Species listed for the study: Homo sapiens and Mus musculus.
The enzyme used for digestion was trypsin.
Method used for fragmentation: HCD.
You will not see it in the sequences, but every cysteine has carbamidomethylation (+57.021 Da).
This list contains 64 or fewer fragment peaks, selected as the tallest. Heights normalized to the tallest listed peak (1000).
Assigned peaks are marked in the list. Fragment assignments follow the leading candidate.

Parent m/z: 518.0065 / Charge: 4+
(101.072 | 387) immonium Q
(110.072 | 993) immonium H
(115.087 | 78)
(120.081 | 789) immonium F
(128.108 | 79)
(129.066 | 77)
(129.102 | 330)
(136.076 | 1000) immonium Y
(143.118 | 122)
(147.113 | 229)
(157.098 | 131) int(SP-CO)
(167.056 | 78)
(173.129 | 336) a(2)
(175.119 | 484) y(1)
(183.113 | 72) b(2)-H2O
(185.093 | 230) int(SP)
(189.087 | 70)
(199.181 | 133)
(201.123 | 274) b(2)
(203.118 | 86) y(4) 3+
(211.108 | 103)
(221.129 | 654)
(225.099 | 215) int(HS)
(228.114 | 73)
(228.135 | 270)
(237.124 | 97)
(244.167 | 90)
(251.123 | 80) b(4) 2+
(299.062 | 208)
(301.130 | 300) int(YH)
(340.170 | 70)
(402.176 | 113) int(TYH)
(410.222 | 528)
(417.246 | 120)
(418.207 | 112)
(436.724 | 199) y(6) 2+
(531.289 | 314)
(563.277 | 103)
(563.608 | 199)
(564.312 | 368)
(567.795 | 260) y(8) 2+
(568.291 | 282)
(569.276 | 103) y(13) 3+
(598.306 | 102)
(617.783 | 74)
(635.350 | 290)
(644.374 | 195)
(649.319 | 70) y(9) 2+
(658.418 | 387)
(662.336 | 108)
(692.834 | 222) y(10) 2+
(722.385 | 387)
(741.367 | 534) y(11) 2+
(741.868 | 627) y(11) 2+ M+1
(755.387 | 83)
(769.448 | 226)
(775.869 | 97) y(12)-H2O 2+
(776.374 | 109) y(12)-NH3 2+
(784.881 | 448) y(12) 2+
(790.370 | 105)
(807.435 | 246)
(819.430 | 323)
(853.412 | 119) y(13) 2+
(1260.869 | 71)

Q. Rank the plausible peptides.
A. VTYHSPSYVYHQFERR, probability 0.99

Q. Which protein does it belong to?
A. Envelope glycoprotein (env, Q60589, Mus musculus), residues 450 to 465 (not unique: other genes encoding it, 7).

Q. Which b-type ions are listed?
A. b2 and b4.

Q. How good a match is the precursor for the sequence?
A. The calculated m/z is 518.0052, so the error is +2.6 ppm.